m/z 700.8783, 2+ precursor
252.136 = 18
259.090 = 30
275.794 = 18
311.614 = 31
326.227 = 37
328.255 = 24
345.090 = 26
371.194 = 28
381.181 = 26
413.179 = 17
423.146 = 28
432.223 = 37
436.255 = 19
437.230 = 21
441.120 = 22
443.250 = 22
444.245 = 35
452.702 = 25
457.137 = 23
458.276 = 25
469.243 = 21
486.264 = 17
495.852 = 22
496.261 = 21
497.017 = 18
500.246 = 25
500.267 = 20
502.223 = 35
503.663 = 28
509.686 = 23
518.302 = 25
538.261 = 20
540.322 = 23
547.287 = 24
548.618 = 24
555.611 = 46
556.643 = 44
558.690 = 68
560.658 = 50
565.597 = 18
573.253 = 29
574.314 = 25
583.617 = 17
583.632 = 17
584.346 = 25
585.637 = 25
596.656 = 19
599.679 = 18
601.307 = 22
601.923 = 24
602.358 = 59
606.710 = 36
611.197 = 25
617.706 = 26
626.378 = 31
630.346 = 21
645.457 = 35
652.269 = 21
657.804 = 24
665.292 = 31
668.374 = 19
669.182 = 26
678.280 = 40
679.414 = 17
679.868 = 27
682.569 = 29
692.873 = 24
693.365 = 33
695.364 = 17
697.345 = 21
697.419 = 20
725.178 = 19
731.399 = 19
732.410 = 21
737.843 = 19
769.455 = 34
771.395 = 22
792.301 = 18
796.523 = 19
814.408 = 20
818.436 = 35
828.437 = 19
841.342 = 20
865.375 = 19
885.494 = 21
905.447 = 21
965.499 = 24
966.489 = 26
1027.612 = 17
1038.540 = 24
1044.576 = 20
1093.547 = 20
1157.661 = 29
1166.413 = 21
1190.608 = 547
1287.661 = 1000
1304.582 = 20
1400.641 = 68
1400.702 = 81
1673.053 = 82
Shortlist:
- IPPGAFSELSNLR [0.99]
Chemical formula: C63H101N17O19 | Error: -2.8 ppm | Share of listed intensity explained: 42% | Protein match: Podocan (PODN, E1BHH6) | Location: 284-296 | Measured neutral mass: 1399.742 Da | Stretches of unproven order: G4-A5, L9-R13
Annotation:
* 602.358 = y5
* 731.399 = y6
* 818.436 = y7
* 965.499 = y8
* 1093.547 = y10
* 547.287 = y10^2
* 1190.608 = y11
* 1287.661 = y12
* 436.255 = b5
* 584.346 = y5-H2O

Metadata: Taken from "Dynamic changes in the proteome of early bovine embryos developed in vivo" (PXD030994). The sample derives from Bos taurus. The study follows proteome changes across preimplantation development of bovine embryos produced in vivo in superovulated, inseminated donor cows. Pools of embryos at successive stages (8-12 cell, morula, compact morula, blastocyst in these runs) were compared by label-free spectral counting, with pairwise comparisons between consecutive stages. The sample: strain: Holstein (donor dams); material: pooled embryos; setting: developed in vivo; time: 8-12 cell stage. Proteolysis was carried out with trypsin. These spectra were measured on timsTOF Pro.